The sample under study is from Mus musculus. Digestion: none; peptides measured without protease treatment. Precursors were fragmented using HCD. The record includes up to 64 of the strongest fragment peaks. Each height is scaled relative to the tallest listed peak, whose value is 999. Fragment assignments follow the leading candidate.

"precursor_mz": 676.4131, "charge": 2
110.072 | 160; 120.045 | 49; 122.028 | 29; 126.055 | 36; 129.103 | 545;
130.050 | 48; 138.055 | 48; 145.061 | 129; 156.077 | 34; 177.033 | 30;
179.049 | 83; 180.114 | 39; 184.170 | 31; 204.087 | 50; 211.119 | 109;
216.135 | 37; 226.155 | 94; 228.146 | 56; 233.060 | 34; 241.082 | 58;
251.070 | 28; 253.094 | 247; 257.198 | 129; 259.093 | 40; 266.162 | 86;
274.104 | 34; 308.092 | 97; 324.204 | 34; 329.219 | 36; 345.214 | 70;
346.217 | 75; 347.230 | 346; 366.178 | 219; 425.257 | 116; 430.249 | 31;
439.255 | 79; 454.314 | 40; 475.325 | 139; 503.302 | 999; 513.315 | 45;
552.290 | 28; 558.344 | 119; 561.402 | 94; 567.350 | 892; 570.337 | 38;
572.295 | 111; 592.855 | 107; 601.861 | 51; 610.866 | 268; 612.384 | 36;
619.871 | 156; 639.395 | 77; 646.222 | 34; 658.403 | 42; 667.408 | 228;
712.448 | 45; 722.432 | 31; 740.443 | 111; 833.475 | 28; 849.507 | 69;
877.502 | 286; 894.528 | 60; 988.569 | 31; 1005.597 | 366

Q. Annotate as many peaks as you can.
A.
imm(H)	110.072
b2-NH3	211.119
KS internal	216.135
b2	228.146
KK internal	257.198
HK internal	266.162
b3-NH3	324.204
y3-H2O	329.219
y3	347.230
b8-H2O 2+	430.249
b8 2+	439.255
b4	454.314
y4	475.325
b9 2+	503.302
b10-H2O 2+	558.344
b10 2+	567.350
b11-H2O 2+	601.861
b11 2+	610.866
y5	612.384
b6	639.395
parent-H2O 2+	667.408
a7	712.448
b7-H2O	722.432
b7	740.443
a8	849.507
b8	877.502
b9-NH3	988.569
b9	1005.597

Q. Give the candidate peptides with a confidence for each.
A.
- ARILGQTHKKSL (confident)

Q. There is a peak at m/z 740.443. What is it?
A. That peak, m/z 740.443, is b7: the first 7 residues (ARILGQT), charge 1+.

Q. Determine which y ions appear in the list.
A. y3, y4 and y5.

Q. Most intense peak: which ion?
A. The signal at m/z 503.302 is annotated b9 2+: the first 9 residues (ARILGQTHK), charge 2+.